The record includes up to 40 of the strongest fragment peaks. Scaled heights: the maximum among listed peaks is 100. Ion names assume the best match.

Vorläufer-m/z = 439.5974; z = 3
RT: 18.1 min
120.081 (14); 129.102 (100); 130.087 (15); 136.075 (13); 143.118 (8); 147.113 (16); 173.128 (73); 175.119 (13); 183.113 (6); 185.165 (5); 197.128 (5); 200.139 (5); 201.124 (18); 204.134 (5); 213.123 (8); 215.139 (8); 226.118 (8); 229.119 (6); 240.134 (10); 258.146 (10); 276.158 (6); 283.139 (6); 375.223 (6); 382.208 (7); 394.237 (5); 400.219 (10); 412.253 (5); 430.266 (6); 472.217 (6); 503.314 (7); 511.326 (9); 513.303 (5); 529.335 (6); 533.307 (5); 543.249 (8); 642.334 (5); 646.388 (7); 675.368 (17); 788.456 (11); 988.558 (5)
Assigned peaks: 129.102 (y_1-18), 130.087 (y_1-17), 147.113 (y_1), 173.128 (a_2), 183.113 (b_2-18), 201.124 (b_2), 229.119 (int(VE)), 258.146 (y_2-18), 276.158 (y_2), 375.223 (y_3), 400.219 (int(GDKV)), 412.253 (b_4-18), 430.266 (b_4), 503.314 (y_4), 511.326 (b_5-18), 529.335 (b_5), 675.368 (y_6), 788.456 (y_7), 988.558 (y_9)
Call: SLKTVLGDKVEK, confident
Modifications: none; Calculated monoisotopic mass: 1315.7711 Da; Mass error: -0.6 ppm; Bonds covered: 9 of 11; Stretches of unproven order: S1-L2, G7-D8

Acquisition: Experimental condition: organism: Alternaria alternata; material: resting conidia. The protease here was trypsin. Acquisition instrument: Q Exactive.